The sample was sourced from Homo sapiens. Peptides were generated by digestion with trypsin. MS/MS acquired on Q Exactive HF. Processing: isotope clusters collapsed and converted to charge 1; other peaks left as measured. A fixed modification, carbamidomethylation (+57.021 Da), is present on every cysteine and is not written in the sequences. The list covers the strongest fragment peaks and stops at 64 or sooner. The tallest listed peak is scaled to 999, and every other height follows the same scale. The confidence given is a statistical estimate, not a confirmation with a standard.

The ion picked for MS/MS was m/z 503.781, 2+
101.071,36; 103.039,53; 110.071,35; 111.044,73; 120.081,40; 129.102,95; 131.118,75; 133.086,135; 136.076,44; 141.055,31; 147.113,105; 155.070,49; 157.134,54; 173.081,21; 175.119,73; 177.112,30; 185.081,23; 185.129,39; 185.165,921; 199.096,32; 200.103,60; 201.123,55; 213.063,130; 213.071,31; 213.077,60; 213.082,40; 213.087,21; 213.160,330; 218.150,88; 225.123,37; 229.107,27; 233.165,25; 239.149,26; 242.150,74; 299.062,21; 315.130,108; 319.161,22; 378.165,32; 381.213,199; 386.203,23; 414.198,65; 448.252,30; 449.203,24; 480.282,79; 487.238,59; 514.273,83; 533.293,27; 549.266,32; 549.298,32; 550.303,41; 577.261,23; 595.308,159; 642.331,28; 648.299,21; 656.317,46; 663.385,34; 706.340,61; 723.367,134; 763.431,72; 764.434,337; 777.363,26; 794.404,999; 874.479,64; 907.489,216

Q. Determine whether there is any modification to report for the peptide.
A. No.

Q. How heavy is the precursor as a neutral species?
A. Mass (neutral) 1005.547 Da, computed as (m/z − 1.00728) × 2.

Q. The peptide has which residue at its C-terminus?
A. K, that is, lysine.

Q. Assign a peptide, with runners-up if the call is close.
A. VLAQDVYAK, firm, 99%

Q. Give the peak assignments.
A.
- imm. Q, 101.07
- y1-H2O, 129.10
- imm. Y, 136.08
- y1, 147.11
- int LA-CO, 157.13
- int LA, 185.13
- a2, 185.17
- int AQ, 200.10
- y2-NH3, 201.12
- b2, 213.16
- y2, 218.15
- int AQD, 315.13
- int DVY, 378.17
- y3, 381.21
- int AQDV, 414.20
- int DVYA, 449.20
- y4, 480.28
- y5, 595.31
- y6-NH3, 706.34
- y6, 723.37
- y7, 794.40
- y8, 907.49

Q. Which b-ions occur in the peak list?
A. b2.

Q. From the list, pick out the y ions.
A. y1, y2, y3, y4, y5, y6, y7 and y8.

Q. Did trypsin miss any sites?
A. There are none.

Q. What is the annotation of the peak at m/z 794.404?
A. At m/z 794.404: y7, corresponding to the last 7 residues (AQDVYAK), charge 1+.